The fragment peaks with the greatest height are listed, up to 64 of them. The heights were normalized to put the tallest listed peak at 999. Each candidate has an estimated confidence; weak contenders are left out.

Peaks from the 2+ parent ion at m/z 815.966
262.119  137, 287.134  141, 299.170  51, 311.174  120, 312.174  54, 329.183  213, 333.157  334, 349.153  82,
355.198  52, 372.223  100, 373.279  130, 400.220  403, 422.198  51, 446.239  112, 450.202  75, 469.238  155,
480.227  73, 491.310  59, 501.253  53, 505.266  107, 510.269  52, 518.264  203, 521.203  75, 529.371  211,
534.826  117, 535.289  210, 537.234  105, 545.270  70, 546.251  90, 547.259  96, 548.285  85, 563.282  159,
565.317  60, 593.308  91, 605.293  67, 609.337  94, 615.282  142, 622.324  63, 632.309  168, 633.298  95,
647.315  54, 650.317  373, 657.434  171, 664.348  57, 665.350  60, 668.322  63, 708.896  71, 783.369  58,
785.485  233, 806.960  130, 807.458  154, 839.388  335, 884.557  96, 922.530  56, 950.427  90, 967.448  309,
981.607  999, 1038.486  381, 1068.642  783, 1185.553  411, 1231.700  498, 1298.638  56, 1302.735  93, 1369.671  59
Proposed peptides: {"LTNAYSPVQQGVIIK": "99%"}
Monoisotopic mass: 1629.9090 Da; Bonds covered: 10 of 14; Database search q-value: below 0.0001; Protein: PiggyBac transposable element-derived protein 5 (PGBD5, Q8N414); Species: Homo sapiens; Neutral mass: 1629.917 Da; Peptide ends: one end was not made by the enzyme; Residues the ladder does not order: L1-T2, G11-V12, I13-K15
What each peak is: [(373.279, "y3"), (529.371, "y5"), (657.434, "y6"), (785.485, "y7"), (884.557, "y8"), (981.607, "y9"), (491.310, "y9^2"), (1068.642, "y10"), (534.826, "y10^2"), (1231.700, "y11"), (1302.735, "y12"), (708.896, "y13^2"), (329.183, "b3"), (400.220, "b4"), (563.282, "b5"), (650.317, "b6"), (311.174, "b3-18"), (545.270, "b5-18"), (546.251, "b5-17"), (632.309, "b6-18"), (633.298, "b6-17"), (372.223, "a4"), (535.289, "a5"), (622.324, "a6"), (806.960, "parent-18^2"), (807.458, "parent-17^2"), (287.134, "TNA internal"), (349.153, "NAY internal"), (450.202, "TNAY internal"), (510.269, "PVQQG internal"), (609.337, "PVQQGV internal")]

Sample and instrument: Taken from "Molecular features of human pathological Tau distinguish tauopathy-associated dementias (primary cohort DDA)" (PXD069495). The sample comes from Homo sapiens. The sample: material: cerebral cortex; clinical group: chronic traumatic encephalopathy; extract: sarkosyl-insoluble fraction. enzyme=trypsin. Recorded on timsTOF Pro.